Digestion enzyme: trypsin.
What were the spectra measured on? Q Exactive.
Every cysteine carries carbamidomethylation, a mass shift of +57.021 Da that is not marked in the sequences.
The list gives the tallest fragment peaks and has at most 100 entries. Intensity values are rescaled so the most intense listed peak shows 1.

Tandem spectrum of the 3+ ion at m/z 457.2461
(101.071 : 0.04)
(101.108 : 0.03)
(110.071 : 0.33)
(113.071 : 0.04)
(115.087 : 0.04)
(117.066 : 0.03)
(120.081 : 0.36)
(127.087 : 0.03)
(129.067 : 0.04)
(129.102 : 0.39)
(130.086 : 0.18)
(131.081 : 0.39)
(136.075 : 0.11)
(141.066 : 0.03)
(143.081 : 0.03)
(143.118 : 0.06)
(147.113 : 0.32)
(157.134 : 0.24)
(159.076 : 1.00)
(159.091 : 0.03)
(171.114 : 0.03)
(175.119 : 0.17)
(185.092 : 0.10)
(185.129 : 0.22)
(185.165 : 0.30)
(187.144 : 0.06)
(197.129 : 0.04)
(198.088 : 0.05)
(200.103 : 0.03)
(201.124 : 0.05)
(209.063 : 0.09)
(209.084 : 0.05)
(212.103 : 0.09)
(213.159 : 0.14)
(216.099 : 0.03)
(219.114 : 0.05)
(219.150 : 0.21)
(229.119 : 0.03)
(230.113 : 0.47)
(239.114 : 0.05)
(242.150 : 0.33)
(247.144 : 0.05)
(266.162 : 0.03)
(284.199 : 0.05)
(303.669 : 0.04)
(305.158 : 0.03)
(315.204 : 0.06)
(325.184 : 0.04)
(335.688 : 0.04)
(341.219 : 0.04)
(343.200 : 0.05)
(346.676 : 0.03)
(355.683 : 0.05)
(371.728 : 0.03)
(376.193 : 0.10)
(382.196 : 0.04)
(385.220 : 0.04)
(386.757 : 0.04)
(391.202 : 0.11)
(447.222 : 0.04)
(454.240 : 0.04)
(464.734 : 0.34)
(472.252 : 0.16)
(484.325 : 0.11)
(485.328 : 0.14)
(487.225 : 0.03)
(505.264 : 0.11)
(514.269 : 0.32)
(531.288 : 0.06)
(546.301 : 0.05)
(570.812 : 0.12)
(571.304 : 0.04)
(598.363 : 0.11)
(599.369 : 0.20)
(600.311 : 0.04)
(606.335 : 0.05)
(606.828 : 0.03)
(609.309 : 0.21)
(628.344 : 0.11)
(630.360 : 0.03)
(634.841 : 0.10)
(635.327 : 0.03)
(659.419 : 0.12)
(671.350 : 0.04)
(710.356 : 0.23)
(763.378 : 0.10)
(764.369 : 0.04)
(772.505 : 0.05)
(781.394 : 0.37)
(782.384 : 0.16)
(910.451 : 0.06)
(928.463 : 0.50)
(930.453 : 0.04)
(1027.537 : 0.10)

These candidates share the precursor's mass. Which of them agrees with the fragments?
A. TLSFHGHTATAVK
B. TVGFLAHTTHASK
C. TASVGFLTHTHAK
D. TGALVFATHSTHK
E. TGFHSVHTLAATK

Answer: D

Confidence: high, 99%
Matched peaks:
- y1, 147.113
- y3, 385.220
- y4, 472.252
- y5, 609.309
- y5^2, 305.158
- y6, 710.356
- y6^2, 355.683
- y7, 781.394
- y7^2, 391.202
- y8, 928.463
- y8^2, 464.734
- y9, 1027.537
- y9^2, 514.269
- y10^2, 570.812
- y11^2, 606.335
- y12^2, 634.841
- b2, 159.076
- b3, 230.113
- b4, 343.200
- y1-H2O, 129.102
- y1-NH3, 130.086
- y2-H2O, 266.162
- y4-H2O, 454.240
- y6-H2O^2, 346.676
- y7-H2O, 763.378
- y7-NH3, 764.369
- y7-H2O^2, 382.196
- y8-H2O, 910.451
- y9-H2O^2, 505.264
- b2-H2O, 141.066
- b3-H2O, 212.103
- b4-H2O, 325.184
- a2, 131.081
- a4, 315.204
- internal-GA-CO, 101.071
- internal-GA, 129.067
- internal-AL-CO, 157.134
- internal-AL, 185.129
- internal-LV-CO, 185.165
- internal-LV, 213.159
- internal-FA, 219.114
- internal-VF-CO, 219.150
- internal-TH, 239.114
- internal-GAL, 242.150
- internal-VF, 247.144
- internal-ALV, 284.199
- internal-GALV, 341.219
- immonium K, 101.108
- immonium H, 110.071
- immonium F, 120.081